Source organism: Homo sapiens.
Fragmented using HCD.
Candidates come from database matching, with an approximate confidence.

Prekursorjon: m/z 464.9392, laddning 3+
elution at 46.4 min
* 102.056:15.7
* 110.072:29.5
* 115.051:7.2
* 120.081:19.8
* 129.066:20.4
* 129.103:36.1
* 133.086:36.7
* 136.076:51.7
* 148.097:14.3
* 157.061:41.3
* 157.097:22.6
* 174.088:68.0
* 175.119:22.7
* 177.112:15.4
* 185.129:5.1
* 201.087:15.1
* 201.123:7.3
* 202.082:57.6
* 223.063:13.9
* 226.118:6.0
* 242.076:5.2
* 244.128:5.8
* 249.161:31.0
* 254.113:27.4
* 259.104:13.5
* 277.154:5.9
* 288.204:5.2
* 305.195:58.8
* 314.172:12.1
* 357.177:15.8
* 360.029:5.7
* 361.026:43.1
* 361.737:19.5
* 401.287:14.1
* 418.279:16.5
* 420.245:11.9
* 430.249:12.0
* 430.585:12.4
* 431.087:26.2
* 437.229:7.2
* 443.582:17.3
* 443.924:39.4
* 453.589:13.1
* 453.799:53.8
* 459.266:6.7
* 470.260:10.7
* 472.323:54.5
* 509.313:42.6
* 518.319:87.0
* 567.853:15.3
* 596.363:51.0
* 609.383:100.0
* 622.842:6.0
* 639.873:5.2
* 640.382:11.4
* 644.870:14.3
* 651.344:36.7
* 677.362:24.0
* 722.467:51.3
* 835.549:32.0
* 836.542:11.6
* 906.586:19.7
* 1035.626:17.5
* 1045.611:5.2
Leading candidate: NSGVEALIHAILR
Confidence: secure, 99%
Modifications: none
Calculated mass: 1391.7885 Da
Precursor error: +5.2 ppm
Intensity explained: 62%
Bonds covered: 11 of 12
Protein match: Junction plakoglobin (JUP, P14923)
Protein positions: 432-444
Protein's organism: Homo sapiens
Measured neutral mass: 1391.796 Da
Order not shown by the fragments: N1-S2
What each peak is: 609.383: y5, 518.319: y9^2, 174.088: a2, 305.195: y5^2, 202.082: b2, 472.323: y4, 453.799: y8^2, 722.467: y6, 596.363: y11^2, 509.313: y9-18^2, 129.103: GV-28 internal, 835.549: y7, 110.072: immonium H, 175.119: y1, 157.097: GV internal, 906.586: y8, 361.737: y6^2, 1035.626: y9, 418.279: y7^2, 357.177: GVEA internal, 102.056: immonium E, 567.853: y10^2, 201.087: EA internal, 401.287: y3, 259.104: b3, 314.172: EAL internal, 459.266: precursor-17^3, 226.118: SGV-18 internal, 244.128: SGV internal, 242.076: b3-17, 288.204: y2, 185.129: AL internal